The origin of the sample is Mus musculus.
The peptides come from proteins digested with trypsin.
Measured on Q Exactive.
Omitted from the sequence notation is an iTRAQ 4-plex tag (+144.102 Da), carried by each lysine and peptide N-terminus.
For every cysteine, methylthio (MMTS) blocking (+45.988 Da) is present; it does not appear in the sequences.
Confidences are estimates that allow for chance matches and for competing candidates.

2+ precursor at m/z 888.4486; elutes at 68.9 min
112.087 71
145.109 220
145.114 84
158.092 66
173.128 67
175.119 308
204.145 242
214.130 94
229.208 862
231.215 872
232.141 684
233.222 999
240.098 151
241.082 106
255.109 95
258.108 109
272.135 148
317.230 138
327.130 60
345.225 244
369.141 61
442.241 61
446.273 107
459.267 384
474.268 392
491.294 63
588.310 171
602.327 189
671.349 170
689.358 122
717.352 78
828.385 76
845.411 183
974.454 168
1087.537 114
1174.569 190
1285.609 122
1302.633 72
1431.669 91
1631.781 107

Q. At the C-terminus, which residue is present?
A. Arginine [R].

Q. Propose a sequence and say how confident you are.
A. SIEQSIEQEEGLNR
Conf.: 99%

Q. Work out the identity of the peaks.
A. imm. R-NH3 (112.087), whole tag (145.109), y1-NH3 (158.092), y1 (175.119), a1 (204.145), b1 (232.141), internal-EQ-H2O (240.098), internal-EQ (258.108), y2-NH3 (272.135), a2 (317.230), b2 (345.225), y4-NH3 (442.241), a3 (446.273), y4 (459.267), b3 (474.268), y5 (588.310), b4 (602.327), b5-H2O (671.349), b5 (689.358), y6 (717.352), y7-NH3 (828.385), y7 (845.411), y8 (974.454), y9 (1087.537), y10 (1174.569), y11-NH3 (1285.609), y11 (1302.633), y12 (1431.669)

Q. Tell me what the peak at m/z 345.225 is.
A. m/z 345.225: b2, the first 2 residues (SI), charge 1+.

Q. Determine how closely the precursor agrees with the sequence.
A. m/z (calc) = 888.4482; error = +0.4 ppm.

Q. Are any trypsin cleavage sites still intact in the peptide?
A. No missed sites.

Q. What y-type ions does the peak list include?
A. y1, y4, y5, y6, y7, y8, y9, y10, y11 and y12.